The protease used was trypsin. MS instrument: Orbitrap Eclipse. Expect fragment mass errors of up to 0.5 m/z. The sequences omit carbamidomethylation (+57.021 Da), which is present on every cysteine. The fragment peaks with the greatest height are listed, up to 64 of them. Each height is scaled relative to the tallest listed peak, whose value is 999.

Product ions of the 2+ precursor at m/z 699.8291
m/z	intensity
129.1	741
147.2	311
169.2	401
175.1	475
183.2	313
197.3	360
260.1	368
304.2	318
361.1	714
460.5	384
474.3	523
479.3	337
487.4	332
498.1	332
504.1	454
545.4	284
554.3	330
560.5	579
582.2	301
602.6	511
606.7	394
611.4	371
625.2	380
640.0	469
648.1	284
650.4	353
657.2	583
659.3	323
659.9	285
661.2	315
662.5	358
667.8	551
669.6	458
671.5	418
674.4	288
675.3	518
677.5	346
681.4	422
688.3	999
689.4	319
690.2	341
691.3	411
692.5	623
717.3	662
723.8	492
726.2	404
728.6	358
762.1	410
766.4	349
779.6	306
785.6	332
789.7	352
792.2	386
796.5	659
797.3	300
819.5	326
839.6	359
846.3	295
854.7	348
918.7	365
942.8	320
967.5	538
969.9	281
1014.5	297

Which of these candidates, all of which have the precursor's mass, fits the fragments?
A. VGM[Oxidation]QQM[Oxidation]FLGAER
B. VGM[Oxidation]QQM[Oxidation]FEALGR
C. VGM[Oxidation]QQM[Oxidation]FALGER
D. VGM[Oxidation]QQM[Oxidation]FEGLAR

Chosen: C (VGM[Oxidation]QQM[Oxidation]FALGER). How many b and y ions match? 9 for A, 9 for B, 11 for C and 9 for D.

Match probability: 99%
Interpreted peaks: 175.1 (y1), 361.1 (y3), 474.3 (y4), 545.4 (y5), 692.5 (y6), 839.6 (y7), 967.5 (y8), 650.4 (y11++), 674.4 (y6-H2O), 129.1 (a2), 304.2 (y2 or b3)